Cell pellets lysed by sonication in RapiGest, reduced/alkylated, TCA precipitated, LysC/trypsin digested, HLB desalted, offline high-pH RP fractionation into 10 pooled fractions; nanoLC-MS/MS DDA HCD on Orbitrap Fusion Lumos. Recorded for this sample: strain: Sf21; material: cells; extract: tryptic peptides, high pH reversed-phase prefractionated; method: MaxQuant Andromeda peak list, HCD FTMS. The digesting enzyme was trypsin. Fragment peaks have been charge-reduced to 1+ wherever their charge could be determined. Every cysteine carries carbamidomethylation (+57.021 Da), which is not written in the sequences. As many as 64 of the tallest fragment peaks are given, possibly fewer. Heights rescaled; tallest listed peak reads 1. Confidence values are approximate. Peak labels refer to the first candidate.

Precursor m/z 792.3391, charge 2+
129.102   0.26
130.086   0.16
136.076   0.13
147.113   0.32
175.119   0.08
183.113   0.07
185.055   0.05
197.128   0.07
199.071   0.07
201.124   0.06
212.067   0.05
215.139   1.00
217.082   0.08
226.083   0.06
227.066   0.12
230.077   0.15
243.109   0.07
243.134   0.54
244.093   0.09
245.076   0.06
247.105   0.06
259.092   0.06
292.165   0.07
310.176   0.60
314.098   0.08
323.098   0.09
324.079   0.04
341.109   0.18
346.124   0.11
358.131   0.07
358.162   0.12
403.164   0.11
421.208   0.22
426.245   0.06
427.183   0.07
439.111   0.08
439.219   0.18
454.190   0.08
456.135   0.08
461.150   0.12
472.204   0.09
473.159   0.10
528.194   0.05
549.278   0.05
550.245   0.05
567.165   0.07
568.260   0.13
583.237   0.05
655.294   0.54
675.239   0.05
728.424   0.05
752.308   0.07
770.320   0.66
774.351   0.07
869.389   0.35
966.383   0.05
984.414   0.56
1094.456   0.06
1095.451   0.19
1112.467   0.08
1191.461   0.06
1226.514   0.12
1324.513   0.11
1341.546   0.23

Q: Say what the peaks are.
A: 129.102 y1-H2O, 130.086 y1-NH3, 136.076 imm(Y), 147.113 y1, 199.071 int(SE-H2O), 215.139 a2, 217.082 int(SE), 227.066 int(ED-H2O), 230.077 int(DN), 243.109 int(NQ), 243.134 b2, 244.093 int(QD), 245.076 int(ED), 259.092 int(EE), 292.165 y2-H2O, 310.176 y2, 346.124 int(SEE), 358.162 b3, 421.208 y3-H2O, 439.219 y3, 454.190 b4-H2O, 461.150 int(DSEE), 472.204 b4, 550.245 y4-H2O, 568.260 y4, 583.237 b5-NH3, 655.294 y5, 752.308 y6-H2O, 770.320 y6, 869.389 y7, 984.414 y8, 1094.456 y9-H2O, 1095.451 y9-NH3, 1112.467 y9, 1226.514 y10, 1324.513 y11-NH3, 1341.546 y11

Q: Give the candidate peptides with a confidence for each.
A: LEDNQDVDSEEYK
Conf.: 99%

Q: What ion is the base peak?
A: m/z 215.139 is a2: the first 2 residues (LE), charge 1+, minus CO.

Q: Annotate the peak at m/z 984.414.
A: That peak, m/z 984.414, is y8: the last 8 residues (DVDSEEYK), charge 1+.